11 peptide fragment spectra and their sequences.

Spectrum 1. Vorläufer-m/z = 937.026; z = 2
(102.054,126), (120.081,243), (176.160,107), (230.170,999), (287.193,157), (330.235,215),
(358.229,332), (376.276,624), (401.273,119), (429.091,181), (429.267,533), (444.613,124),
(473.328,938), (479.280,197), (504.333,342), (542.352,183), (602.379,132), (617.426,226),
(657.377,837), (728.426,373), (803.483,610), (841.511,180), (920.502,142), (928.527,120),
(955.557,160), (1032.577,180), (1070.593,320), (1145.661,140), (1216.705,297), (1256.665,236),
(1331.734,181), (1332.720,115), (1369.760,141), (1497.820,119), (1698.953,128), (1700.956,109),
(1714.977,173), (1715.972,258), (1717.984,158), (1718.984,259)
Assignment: (tmt)-GAAIDALNDGELQK(tmt)
Posterior probability: 99%
Cleavages seen: 12 of 13
Precursor neutral mass: 1872.037 Da
Residues the ladder does not order: G10-E11
Ions assigned: 376.276: y1 | 504.333: y2 | 617.426: y3 | 803.483: y5 | 287.193: b1 | 358.229: b2 | 429.267: b3 | 542.352: b4 | 657.377: b5 | 728.426: b6 | 841.511: b7 | 955.557: b8 | 1497.820: y12-H2O | 330.235: a2 | 401.273: a3 | 928.527: precursor-NH3++ | 102.054: E immonium | 230.170: tag ion

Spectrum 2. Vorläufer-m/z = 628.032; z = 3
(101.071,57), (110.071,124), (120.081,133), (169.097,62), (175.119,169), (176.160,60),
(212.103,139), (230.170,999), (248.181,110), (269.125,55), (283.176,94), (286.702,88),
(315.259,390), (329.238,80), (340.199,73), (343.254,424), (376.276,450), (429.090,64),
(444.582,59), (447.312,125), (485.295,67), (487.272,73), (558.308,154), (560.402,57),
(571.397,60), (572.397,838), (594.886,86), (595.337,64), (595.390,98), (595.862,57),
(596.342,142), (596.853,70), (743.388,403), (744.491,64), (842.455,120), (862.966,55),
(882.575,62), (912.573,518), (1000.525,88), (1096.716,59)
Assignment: (tmt)-GAEAANVTGPGGVPVK(tmt)
Posterior probability: 90%
Cleavages seen: 7 of 15
Protein: Y box binding protein 2 (Ybx2, D4A3P0)
Protein positions: 155-170
Taxon: Rattus norvegicus
Precursor neutral mass: 1881.074 Da
Residues the ladder does not order: G1-E3, A5-N6, T8-G9, P10-V13, P14-V15
Ions assigned: 376.276: y1 | 572.397: y3 | 286.702: y3++ | 487.272: b3 | 558.308: b4 | 743.388: b6 | 842.455: b7 | 1000.525: b9 | 212.103: int GPG | 269.125: int GPGG | 230.170: tag ion

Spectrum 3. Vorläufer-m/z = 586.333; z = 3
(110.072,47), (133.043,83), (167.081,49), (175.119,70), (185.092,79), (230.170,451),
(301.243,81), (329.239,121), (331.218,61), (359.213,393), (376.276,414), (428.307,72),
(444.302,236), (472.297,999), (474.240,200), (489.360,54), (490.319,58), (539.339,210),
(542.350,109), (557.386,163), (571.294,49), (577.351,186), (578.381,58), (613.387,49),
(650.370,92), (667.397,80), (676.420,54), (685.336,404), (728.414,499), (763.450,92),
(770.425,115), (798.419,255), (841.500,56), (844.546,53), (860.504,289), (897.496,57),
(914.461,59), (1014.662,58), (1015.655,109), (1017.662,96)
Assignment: (tmt)-EDPNLVPSVSNK(tmt)
Posterior probability: 99%
Cleavages seen: 11 of 11
Protein: Cytochrome c oxidase subunit 5B, mitochondrial (Cox5b, P12075)
Protein positions: 75-86
Taxon: Rattus norvegicus
Precursor neutral mass: 1755.977 Da
Residues the ladder does not order: none
Ions assigned: 376.276: y1 | 490.319: y2 | 577.351: y3 | 676.420: y4 | 763.450: y5 | 860.504: y6 | 359.213: b1 | 474.240: b2 | 571.294: b3 | 685.336: b4 | 798.419: b5 | 897.496: b6 | 331.218: a1 | 770.425: a5 | 230.170: tag ion

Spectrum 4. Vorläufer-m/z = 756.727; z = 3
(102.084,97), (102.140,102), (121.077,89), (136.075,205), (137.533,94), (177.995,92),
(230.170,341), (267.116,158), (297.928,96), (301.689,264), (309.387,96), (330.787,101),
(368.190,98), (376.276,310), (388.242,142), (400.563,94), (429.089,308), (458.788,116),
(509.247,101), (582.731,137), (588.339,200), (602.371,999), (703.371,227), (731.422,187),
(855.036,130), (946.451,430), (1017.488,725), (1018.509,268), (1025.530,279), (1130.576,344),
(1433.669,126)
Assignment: (tmt)-NMIDAGDALIYMEPEK(tmt)
Posterior probability: 99%
Cleavages seen: 9 of 15
Protein: Leucine--tRNA ligase, cytoplasmic (Lars1, Q5PPJ6)
Protein positions: 499-514
Taxon: Rattus norvegicus
Precursor neutral mass: 2267.159 Da
Residues the ladder does not order: N1-I3, A5-D7, Y11-M12, P14-E15
Ions assigned: 376.276: y1 | 602.371: y3 | 301.689: y3++ | 731.422: y4 | 1025.530: y6 | 588.339: b3 | 703.371: b4 | 946.451: b7 | 1017.488: b8 | 1130.576: b9 | 136.075: Y immonium | 230.170: tag ion

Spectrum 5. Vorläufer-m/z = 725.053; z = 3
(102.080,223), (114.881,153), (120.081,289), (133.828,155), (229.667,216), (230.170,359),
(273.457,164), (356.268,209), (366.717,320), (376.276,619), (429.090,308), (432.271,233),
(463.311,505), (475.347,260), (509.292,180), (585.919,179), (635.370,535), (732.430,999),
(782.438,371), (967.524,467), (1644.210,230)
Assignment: (tmt)-EYLFNAIETMPC(cam)VK(tmt)
Posterior probability: 90%
Cleavages seen: 6 of 13
Precursor neutral mass: 2172.137 Da
Residues the ladder does not order: E1-L3, N5-A6, I7-M10, P11-C12
Ions assigned: 376.276: y1 | 475.347: y2 | 732.430: y4 | 366.717: y4++ | 635.370: b3 | 782.438: b4 | 967.524: b6 | 229.667: y2-NH3++ | 120.081: F immonium | 230.170: tag ion

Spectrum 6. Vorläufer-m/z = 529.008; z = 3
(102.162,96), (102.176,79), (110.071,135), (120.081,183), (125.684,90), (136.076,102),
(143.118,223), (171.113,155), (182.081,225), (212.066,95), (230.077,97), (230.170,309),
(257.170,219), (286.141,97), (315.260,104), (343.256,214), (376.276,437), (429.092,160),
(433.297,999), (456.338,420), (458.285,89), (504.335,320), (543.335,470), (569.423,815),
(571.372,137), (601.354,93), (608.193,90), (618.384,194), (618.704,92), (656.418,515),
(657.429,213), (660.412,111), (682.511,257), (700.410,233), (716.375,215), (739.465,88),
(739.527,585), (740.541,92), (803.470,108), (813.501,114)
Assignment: (tmt)-ILILGLDNAGK(tmt)
Posterior probability: 90%
Could also be: (tmt)-ILLLGLDNAGK(tmt) 10%
These differ only by I and L, which have the same mass.
Cleavages seen: 9 of 10
Precursor neutral mass: 1584.002 Da
Residues the ladder does not order: L6-D7
Ions assigned (first sequence): 376.276: y1 | 433.297: y2 | 504.335: y3 | 618.384: y4 | 343.256: b1 | 456.338: b2 | 569.423: b3 | 682.511: b4 | 739.527: b5 | 601.354: y4-NH3 | 716.375: y5-NH3 | 315.260: a1 | 143.118: int LG-CO | 171.113: int LG | 230.077: int DN | 286.141: int GLD | 230.170: tag ion

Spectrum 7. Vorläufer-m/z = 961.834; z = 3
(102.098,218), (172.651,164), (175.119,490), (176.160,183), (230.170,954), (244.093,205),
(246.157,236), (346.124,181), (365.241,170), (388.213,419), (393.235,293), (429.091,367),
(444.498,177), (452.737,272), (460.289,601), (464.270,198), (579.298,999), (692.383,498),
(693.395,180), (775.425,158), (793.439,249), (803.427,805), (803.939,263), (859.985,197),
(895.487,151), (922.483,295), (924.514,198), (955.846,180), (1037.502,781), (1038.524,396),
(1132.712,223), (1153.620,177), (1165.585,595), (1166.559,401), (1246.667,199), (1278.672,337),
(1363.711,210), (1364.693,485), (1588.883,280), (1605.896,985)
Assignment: (tmt)-YADLTEDQLPSC(cam)ESLK(tmt)DTIAR
Posterior probability: 99%
Cleavages seen: 11 of 20
Protein: Phosphoglycerate mutase 1 (Pgam1, P25113)
Protein positions: 142-162
Taxon: Rattus norvegicus
Precursor neutral mass: 2882.480 Da
Residues the ladder does not order: Q8-L9, P10-D17, T18-I19
Ions assigned: 175.119: y1 | 246.157: y2 | 460.289: y4 | 803.427: y12++ | 393.235: b1 | 464.270: b2 | 579.298: b3 | 692.383: b4 | 793.439: b5 | 922.483: b6 | 1037.502: b7 | 775.425: b5-H2O | 365.241: a1 | 244.093: int DQ | 346.124: int TED | 230.170: tag ion

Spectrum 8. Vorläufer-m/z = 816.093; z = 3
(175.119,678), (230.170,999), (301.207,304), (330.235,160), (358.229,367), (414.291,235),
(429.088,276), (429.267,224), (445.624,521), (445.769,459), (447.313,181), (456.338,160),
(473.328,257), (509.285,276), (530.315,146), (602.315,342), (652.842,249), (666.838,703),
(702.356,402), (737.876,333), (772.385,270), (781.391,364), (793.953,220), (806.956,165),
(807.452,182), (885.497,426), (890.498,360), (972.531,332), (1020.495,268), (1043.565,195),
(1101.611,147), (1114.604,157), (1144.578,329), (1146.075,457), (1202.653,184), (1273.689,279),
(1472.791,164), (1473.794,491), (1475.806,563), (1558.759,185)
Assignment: (tmt)-GK(tmt)EDEGEEAASPMLQIQR
Posterior probability: 90%
Cleavages seen: 8 of 17
Precursor neutral mass: 2445.257 Da
Residues the ladder does not order: G1-D4, G6-E7, P12-Q17
Ions assigned: 175.119: y1 | 885.497: y7 | 972.531: y8 | 1043.565: y9 | 1114.604: y10 | 1558.759: y14 | 509.285: b5++ | 602.315: b7++ | 666.838: b8++ | 702.356: b9++ | 737.876: b10++ | 781.391: b11++ | 772.385: b11-H2O++ | 230.170: tag ion

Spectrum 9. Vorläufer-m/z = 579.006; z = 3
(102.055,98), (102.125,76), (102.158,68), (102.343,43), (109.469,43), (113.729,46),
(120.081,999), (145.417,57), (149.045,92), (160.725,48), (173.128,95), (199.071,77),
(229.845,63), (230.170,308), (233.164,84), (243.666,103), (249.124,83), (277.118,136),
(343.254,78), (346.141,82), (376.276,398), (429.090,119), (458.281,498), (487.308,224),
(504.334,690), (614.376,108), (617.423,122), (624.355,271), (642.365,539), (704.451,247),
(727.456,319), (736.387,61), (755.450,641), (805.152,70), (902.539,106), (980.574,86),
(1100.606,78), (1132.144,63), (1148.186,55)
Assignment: (tmt)-LDPSIFESLQK(tmt)
Posterior probability: 99%
Cleavages seen: 8 of 10
Precursor neutral mass: 1733.996 Da
Residues the ladder does not order: P3-S4, F6-E7
Ions assigned: 376.276: y1 | 504.334: y2 | 617.423: y3 | 704.451: y4 | 343.254: b1 | 458.281: b2 | 642.365: b4 | 755.450: b5 | 487.308: y2-NH3 | 624.355: b4-H2O | 727.456: a5 | 249.124: int FE-CO | 277.118: int FE | 102.055: E immonium | 120.081: F immonium | 230.170: tag ion

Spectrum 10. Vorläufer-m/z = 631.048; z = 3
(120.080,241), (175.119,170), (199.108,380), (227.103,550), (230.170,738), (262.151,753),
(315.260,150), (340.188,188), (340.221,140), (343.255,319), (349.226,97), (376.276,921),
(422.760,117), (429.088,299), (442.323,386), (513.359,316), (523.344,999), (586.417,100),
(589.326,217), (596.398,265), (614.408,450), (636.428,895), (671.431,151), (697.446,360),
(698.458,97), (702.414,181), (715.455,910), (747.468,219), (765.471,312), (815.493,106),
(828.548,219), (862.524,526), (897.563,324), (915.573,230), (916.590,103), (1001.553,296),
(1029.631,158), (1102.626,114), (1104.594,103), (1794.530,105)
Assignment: (tmt)-IVATTLSNPELFK(tmt)
Posterior probability: 99%
Cleavages seen: 11 of 12
Protein: Aspartate aminotransferase, cytoplasmic (Got1, P13221)
Protein positions: 306-318
Taxon: Rattus norvegicus
Precursor neutral mass: 1890.122 Da
Residues the ladder does not order: L6-S7
Ions assigned: 376.276: y1 | 523.344: y2 | 636.428: y3 | 765.471: y4 | 862.524: y5 | 343.255: b1 | 442.323: b2 | 513.359: b3 | 614.408: b4 | 715.455: b5 | 915.573: b7 | 422.760: y5-H2O++ | 596.398: b4-H2O | 697.446: b5-H2O | 897.563: b7-H2O | 315.260: a1 | 586.417: a4 | 199.108: int PE-CO | 227.103: int PE | 340.188: int PEL | 120.080: F immonium | 230.170: tag ion

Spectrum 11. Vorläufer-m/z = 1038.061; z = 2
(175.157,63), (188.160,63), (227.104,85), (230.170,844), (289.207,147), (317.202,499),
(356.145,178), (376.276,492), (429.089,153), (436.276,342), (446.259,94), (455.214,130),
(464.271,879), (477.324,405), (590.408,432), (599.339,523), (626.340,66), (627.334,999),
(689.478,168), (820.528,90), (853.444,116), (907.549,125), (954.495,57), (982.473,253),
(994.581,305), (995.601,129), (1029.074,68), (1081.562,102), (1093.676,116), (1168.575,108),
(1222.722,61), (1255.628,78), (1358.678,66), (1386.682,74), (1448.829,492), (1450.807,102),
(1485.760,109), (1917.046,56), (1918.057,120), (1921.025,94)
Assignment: (tmt)-SFYPEEVSSMVLTK(tmt)
Posterior probability: 99%
Cleavages seen: 10 of 13
Precursor neutral mass: 2074.107 Da
Residues the ladder does not order: P4-E6, S9-M10
Ions assigned: 376.276: y1 | 477.324: y2 | 590.408: y3 | 689.478: y4 | 907.549: y6 | 994.581: y7 | 317.202: b1 | 464.271: b2 | 627.334: b3 | 982.473: b6 | 1168.575: b8 | 446.259: b2-H2O | 289.207: a1 | 436.276: a2 | 599.339: a3 | 227.104: int PE | 356.145: int PEE | 455.214: int PEEV | 230.170: tag ion

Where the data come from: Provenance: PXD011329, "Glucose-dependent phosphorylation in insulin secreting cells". The sample was taken from Rattus norvegicus. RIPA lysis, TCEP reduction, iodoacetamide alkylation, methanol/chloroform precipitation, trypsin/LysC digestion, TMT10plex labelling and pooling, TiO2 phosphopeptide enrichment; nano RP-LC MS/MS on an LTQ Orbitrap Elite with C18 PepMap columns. Protein digestion was performed with trypsin. MS used: LTQ Orbitrap Elite.